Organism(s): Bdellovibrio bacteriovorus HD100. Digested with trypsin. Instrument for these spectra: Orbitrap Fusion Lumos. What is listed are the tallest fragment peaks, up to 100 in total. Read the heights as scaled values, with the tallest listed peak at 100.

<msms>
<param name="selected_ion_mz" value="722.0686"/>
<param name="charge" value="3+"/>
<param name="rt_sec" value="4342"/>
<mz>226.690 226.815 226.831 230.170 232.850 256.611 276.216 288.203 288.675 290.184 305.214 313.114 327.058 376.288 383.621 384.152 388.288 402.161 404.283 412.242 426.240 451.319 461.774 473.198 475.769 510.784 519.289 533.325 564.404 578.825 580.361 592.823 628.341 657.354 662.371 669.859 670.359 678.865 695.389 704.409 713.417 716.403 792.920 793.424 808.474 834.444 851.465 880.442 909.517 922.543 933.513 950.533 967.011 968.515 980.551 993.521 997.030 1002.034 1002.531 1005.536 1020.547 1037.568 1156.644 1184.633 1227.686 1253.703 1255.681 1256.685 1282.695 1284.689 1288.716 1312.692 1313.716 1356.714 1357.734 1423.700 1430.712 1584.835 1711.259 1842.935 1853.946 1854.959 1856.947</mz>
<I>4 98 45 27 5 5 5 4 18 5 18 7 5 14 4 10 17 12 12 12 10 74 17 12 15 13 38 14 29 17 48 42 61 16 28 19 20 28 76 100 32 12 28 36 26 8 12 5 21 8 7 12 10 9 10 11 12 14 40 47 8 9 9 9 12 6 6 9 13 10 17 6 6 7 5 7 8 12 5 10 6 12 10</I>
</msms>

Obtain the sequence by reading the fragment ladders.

The precursor is at m/z 722.0686, its charge is 3+, and its neutral mass is 2163.184 Da.

y series, C-terminal end first, starting from the mass of water plus a proton (19.018):
y1 451.319: +432.301 = K(+304.21)
y2 580.361: +129.042 = E
y3 695.389: +115.028 = D
y4 808.474: +113.085 = L/I
y5 909.517: +101.043 = T
y6 980.551: +71.034 = A
y? 1313.716: +333.165 = a gap that fits F + W (order open)
Between the last y ion and the whole peptide (MH+): 850.48 = a stretch of undetermined residues

For the b series, read from the N-terminus and start from a proton (1.007):
b? 704.409: +703.402 = a stretch of undetermined residues
b? 851.465: +147.056 = F
b? 950.533: +99.068 = V
b? 1037.568: +87.035 = S
b? 1184.633: +147.065 = F
b? 1255.681: +71.048 = A
b? 1356.714: +101.033 = T
b? 1584.835: +228.121 = a gap that fits D + L/I, or E + V (order open)
Taking water and the last b ion from MH+ leaves 561.35 = a gap that fits E + K(+304.21) (order open)

Sequence with mass gaps: {703.402}FVSFATLDEK(tmtpro). Each L may be isoleucine.

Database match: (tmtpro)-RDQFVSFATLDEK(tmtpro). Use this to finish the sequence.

703.402: (tmtpro)-RDQ, 703.394 by calculation
Whole peptide: calculated 2163.182 Da, measured 2163.184.

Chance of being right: 99%
Assignments:
m/z 704.41: b3+
m/z 695.39: y3+
m/z 451.32: y1+
m/z 628.34: b8++
m/z 580.36: y2+
m/z 592.82: b7++
m/z 519.29: b6++
m/z 793.42: b11++ iso1
m/z 678.87: b9++
m/z 792.92: b11++
m/z 808.47: y4+
m/z 909.52: y5+
m/z 670.36: b9-NH3++
m/z 669.86: b9-H2O++
m/z 288.68: b2++
m/z 305.21: intact tag
m/z 475.77: b5++
m/z 510.78: b6-NH3++
m/z 1227.69: a8+
m/z 950.53: b5+
m/z 716.40: precursor-NH3+++
m/z 1584.84: b11+
m/z 851.47: b4+
m/z 426.24: b4++
m/z 980.55: y6+
m/z 1184.63: b7+
m/z 1037.57: b6+
m/z 1156.64: a7+
m/z 1020.55: b6-NH3+
m/z 922.54: a5+
m/z 834.44: b4-NH3+
m/z 933.51: b5-NH3+
m/z 1356.71: b9+
m/z 1255.68: b8+
m/z 1313.72: y9+